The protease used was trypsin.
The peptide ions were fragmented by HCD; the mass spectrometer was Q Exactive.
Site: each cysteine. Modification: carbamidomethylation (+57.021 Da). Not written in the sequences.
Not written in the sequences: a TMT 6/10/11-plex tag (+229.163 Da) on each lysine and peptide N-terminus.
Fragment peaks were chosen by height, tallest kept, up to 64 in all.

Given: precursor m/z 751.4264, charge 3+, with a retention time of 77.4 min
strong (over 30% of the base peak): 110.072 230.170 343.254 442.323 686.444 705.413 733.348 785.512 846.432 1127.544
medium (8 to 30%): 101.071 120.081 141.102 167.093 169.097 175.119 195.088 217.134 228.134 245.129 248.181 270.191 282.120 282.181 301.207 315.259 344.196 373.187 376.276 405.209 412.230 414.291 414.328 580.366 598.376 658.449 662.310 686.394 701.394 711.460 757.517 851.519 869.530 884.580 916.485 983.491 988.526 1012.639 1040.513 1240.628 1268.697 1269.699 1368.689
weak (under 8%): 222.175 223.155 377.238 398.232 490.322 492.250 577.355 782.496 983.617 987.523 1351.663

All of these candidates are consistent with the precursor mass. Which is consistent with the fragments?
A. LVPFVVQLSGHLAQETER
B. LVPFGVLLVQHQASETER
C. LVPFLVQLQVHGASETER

Answer: A

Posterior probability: 99%
Fragment annotation: imm Q 101.071, imm H 110.072, imm F 120.081, int(GH-CO) 167.093, y1 175.119, int(GH) 195.088, int(PF-CO) 217.134, int(VQ) 228.134, cleaved tag 230.170, int(PF) 245.129, int(SGH) 282.120, a1 315.259, b1 343.254, int(VPF) 344.196, y3 405.209, a2 414.328, b2 442.323, y8^2 492.250, a4 658.449, y5 662.310, b4 686.444, y6 733.348, a5 757.517, b5 785.512, y7 846.432, b6 884.580, y8 983.491, b7 1012.639, y9 1040.513, y10 1127.544, y11 1240.628, y12-NH3 1351.663, y12 1368.689